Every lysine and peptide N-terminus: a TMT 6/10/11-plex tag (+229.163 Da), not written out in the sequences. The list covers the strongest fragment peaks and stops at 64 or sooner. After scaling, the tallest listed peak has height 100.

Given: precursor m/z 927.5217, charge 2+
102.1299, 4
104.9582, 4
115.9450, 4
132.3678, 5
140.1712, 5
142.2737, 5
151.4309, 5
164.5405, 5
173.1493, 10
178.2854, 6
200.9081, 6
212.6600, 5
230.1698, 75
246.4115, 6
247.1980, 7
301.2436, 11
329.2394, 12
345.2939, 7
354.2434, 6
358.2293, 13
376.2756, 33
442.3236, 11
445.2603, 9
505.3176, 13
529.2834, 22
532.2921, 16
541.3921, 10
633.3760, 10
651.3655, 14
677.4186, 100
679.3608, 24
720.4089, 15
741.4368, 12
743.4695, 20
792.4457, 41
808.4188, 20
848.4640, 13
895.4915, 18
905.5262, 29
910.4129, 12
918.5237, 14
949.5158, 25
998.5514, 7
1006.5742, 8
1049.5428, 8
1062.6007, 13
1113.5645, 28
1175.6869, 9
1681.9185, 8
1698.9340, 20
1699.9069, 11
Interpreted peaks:
y1 +K	376.28
y2 +E	505.32
y3 +Q	633.38
y4 +S	720.41
y5 +Q	848.46
y6 +T	949.52
y7 +L	1062.60
y8 +L	1175.69
b1 +Q	358.23
b2 +S	445.26
b3 +S	532.29
b4 +F	679.36
b5 +L	792.45
b6 +L	905.53
b7 +T	1006.57
a4	651.37
precursor-H2O^2	918.52
cleaved tag	230.17
Rank 1: QSSFLLTQSQEK
Conf.: high
Monoisotopic mass: 1853.0300 Da
Matched intensity: 47%
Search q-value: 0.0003
Observed mass: 1853.029 Da

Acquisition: Taxonomy: Canis lupus familiaris. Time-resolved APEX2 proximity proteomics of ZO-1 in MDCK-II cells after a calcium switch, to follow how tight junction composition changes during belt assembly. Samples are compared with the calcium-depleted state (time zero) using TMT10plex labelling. Sample details: strain: MDCK-II. Proteolytic enzyme: trypsin. The spectra were recorded on Orbitrap Fusion Lumos.